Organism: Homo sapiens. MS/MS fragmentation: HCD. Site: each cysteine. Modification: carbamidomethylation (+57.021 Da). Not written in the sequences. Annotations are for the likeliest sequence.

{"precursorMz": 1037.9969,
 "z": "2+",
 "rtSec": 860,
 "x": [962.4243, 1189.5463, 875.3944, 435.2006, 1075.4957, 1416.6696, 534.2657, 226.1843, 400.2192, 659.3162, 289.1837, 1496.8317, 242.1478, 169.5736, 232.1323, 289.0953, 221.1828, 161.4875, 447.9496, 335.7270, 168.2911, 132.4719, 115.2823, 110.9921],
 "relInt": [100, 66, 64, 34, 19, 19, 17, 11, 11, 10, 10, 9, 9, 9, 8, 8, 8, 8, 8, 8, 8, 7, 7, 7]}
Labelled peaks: 242.1478 (int LQ) | 289.0953 (int QC) | 400.2192 (b4) | 435.2006 (y3) | 534.2657 (y4) | 659.3162 (b6) | 875.3944 (y7) | 962.4243 (y8) | 1075.4957 (y9) | 1189.5463 (y10) | 1416.6696 (y12)
ID: ASLQCVNINISPDEVCQK [0.90]
PTMs: only the fixed ones
Explained intensity: 77%
Bonds covered: 8 of 17
Neutral mass: 2073.979 Da
Order not shown by the fragments: A1-Q4, C5-V6, N7-I8, P12-E14, C16-K18